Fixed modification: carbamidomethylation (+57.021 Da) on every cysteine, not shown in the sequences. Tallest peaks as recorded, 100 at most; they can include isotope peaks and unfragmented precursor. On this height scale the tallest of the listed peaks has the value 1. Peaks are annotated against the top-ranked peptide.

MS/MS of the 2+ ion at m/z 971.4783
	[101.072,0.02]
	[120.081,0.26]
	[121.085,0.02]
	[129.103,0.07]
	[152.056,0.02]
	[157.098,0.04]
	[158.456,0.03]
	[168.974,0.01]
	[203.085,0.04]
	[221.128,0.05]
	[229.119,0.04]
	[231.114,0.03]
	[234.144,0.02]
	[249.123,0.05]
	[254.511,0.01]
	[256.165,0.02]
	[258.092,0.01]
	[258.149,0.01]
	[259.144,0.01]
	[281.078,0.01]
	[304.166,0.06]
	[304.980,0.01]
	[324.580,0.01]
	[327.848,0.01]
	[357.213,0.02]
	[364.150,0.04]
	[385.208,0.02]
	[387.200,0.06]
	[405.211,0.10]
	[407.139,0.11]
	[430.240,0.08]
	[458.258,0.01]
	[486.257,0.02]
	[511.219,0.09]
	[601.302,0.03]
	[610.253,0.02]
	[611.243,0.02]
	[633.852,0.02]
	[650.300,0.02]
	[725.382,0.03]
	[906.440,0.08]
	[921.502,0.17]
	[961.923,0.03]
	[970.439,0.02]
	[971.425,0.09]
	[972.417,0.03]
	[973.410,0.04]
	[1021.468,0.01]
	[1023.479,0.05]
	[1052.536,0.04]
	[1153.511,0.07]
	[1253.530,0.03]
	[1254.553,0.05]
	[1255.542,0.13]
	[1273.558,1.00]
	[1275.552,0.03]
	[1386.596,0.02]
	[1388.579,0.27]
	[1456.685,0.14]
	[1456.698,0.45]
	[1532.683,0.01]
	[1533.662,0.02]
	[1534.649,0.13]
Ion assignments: y7 at 725.382, y9 +PV at 921.502, y10 +M at 1052.536, y13 +PCF at 1456.698, b2 +GV at 157.098, b3 +V at 256.165, b4 +E at 385.208, b5 +T at 486.257, a2 at 129.103, a4 at 357.213, a5 at 458.258, Imm-F at 120.081, Imm-F isotope at 121.085
Possible identities:
#1 GVVETPCFMPVGTYGTVK - 0.90
PTMs: only the fixed ones; Chemical formula: C87H136N20O26S2; Mass error: +2.3 ppm; Explained intensity: 27%; Bonds covered: 7 of 17; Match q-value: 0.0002; From protein: Queuine tRNA-ribosyltransferase (tgt, P0A849); Protein positions: 22-39; Protein's organism: Escherichia coli; Observed mass: 1940.942 Da

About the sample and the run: The sample under study is from Escherichia coli. Sample conditions: strain: chi1488 (minicell-producing); material: minicells (cell poles); extract: anti-GFP pull-down of MS2-GFP-bound RNA, on-bead tryptic digest. Proteins were digested with trypsin. The measurements were made on Q Exactive Plus. Processing: isotope clusters collapsed and converted to charge 1; other peaks left as measured.